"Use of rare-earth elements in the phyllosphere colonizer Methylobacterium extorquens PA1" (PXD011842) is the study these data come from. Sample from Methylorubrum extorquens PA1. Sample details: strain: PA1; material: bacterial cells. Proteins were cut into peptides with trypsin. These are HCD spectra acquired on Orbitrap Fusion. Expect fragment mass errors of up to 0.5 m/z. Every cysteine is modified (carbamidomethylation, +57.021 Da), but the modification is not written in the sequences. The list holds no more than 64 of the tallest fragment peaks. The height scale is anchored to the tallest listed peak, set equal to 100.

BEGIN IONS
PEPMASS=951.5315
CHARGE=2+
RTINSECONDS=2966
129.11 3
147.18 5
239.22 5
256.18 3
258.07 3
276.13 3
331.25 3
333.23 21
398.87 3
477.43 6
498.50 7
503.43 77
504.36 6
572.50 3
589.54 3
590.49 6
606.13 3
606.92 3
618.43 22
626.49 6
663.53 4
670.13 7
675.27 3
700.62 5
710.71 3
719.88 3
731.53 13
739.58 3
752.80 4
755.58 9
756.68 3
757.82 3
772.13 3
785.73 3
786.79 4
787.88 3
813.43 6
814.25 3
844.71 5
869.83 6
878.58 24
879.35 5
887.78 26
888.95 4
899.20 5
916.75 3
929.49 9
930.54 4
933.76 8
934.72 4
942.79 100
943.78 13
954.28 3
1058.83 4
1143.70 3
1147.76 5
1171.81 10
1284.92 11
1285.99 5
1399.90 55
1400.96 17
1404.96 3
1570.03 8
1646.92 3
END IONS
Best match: VRIEKETTTIIDGLGEK (very high, 99%)
Modifications: none; Elemental formula: C82H144N22O29; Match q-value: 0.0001
Fragment matches: 942.79 precursor-18^2; 503.43 y_5; 1399.90 b_12; 878.58 b_16^2; 618.43 y_6; 333.23 y_3; 1400.96 b_12+i; 731.53 y_7; 1284.92 b_11; 1171.81 b_10; 755.58 b_6; 1570.03 b_14; 498.50 b_4; 504.36 y_5+i; 626.49 b_5; 1147.76 y_11; 239.22 b_2-17; 844.71 y_8; 1285.99 b_11+i; 147.18 y_1; 1058.83 b_9; 756.68 b_6+i; 256.18 b_2; 1404.96 y_13; 1646.92 y_15